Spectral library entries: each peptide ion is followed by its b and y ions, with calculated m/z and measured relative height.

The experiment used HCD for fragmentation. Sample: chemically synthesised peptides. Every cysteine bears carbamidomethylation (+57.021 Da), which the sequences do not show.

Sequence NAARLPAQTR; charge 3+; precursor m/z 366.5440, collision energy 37
175.119 999 y1
186.087 80 b2
276.167 490 y2
286.661 170 y5++
404.225 709 y3
413.226 90 b4
421.254 100 y7++
456.772 370 y8++
475.262 639 y4
572.315 879 y5
685.399 210 y6

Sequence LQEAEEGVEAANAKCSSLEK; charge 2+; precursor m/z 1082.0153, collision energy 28
242.150 549 b2
371.193 490 b3
389.239 100 y3
442.230 280 b4
563.304 110 y5
571.272 320 b5
700.315 320 b6
723.334 480 y6
757.336 120 b7
851.429 170 y7
856.405 460 b8
861.404 240 y16++
896.923 539 y17++
922.466 160 y8
961.444 739 y18++
985.447 330 b9
1008.963 180 b19++
1025.473 170 y19++
1036.509 450 y9
1056.484 180 b10
1107.546 529 y10
1178.583 779 y11
1307.626 999 y12
1312.602 90 b13
1406.694 120 y13
1463.716 639 y14
1592.758 330 y15

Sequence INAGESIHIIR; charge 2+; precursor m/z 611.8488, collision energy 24
175.119 220 y1
228.134 639 b2
288.203 180 y2
299.171 270 b3
356.193 70 b4
401.287 190 y3
434.256 20 y7++
462.767 120 y8++
485.235 80 b5
498.285 729 y9++
538.346 450 y4
555.307 999 y10++
572.267 30 b6
651.430 160 y5
685.352 50 b7
738.462 480 y6
822.410 140 b8
867.505 180 y7
924.526 659 y8
935.495 140 b9
995.563 779 y9
1048.579 110 b10
1109.606 160 y10

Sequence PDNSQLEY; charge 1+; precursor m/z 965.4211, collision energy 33
213.087 380 b2
311.124 40 y2
327.130 999 b3
414.162 619 b4
424.208 30 y3
542.221 759 b5
655.305 350 b6
784.347 170 b7

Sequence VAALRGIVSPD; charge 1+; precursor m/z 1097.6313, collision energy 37
171.113 480 b2
231.098 420 y2
242.150 999 b3
318.130 150 y3
355.234 200 b4
511.335 569 b5
568.357 180 b6
681.441 100 b7
743.405 100 y7
780.509 130 b8
867.541 120 b9
964.594 70 b10
998.563 60 y10

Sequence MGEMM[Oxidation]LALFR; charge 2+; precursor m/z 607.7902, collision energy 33
175.119 300 y1
189.069 599 b2
318.112 999 b3
322.187 450 y2
383.718 80 y6++
435.271 559 y3
449.152 90 b4
449.238 230 y7++
506.309 979 y4
513.759 10 y8++
542.270 30 y9++
596.188 70 b5
619.393 999 y5
709.272 30 b6
766.428 629 y6
780.309 30 b7
897.469 450 y7
1026.511 130 y8
1083.533 490 y9

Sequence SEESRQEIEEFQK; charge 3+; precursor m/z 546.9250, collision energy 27
147.113 30 y1
217.082 250 b2
275.171 20 y2
346.124 20 b3
359.162 10 b6++
422.240 40 y3
423.683 50 b7++
551.282 60 y4
589.258 10 b5
603.809 20 y9++
647.325 230 y10++
680.325 170 y5
711.847 999 y11++
717.316 20 b6
776.368 100 y12++
793.409 60 y6
846.359 80 b7
922.452 10 y7
959.443 10 b8